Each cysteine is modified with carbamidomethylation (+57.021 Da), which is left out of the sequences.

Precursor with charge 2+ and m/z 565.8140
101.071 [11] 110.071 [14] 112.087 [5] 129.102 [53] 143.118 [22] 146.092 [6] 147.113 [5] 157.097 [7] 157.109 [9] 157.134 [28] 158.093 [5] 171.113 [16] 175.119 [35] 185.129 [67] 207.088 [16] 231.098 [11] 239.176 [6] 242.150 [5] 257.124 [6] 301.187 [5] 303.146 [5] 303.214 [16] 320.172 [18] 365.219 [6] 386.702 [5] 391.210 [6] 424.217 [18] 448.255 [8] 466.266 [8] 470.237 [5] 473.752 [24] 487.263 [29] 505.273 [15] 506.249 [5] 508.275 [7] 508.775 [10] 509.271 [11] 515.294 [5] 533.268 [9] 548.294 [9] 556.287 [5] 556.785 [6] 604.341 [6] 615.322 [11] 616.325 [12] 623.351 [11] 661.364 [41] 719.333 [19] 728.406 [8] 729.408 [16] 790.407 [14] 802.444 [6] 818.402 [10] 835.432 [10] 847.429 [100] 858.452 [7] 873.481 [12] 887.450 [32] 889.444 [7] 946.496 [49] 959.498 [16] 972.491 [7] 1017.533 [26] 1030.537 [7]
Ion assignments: {"y1 +K": 147.113, "y2 +R": 303.214, "y4 +SD": 505.273, "y5 +V": 604.341, "y6 +G": 661.364, "y7 +E": 790.407, "y8 +G": 847.429, "y8^2+": 424.217, "y9 +V": 946.496, "y9^2+": 473.752, "y10 +A": 1017.533, "y10^2+": 509.271, "b2 +IA": 185.129, "y1-H2O": 129.102, "y4-H2O": 487.263, "y7-H2O^2+": 386.702, "a2": 157.134, "int AV-CO": 143.118, "int VG": 157.097, "int AV": 171.113, "imm(R-NH3)": 112.087}
Top candidate: IAVGEGVSDRK
Assignment confidence: confident, 99%
Competing matches: nothing close
Share of listed intensity explained: 56%
Backbone bonds with an ion: 9 of 10
From protein: Synaptic vesicle membrane protein VAT-1 homolog (VAT1, Q99536)
Position in protein: 119-129
Observed mass: 1129.613 Da

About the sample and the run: Organism(s): Homo sapiens. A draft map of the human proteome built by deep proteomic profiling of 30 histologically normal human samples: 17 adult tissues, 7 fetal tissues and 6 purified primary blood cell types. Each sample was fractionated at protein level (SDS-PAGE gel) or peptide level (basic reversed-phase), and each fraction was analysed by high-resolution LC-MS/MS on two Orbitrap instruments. Fragmentation | HCD.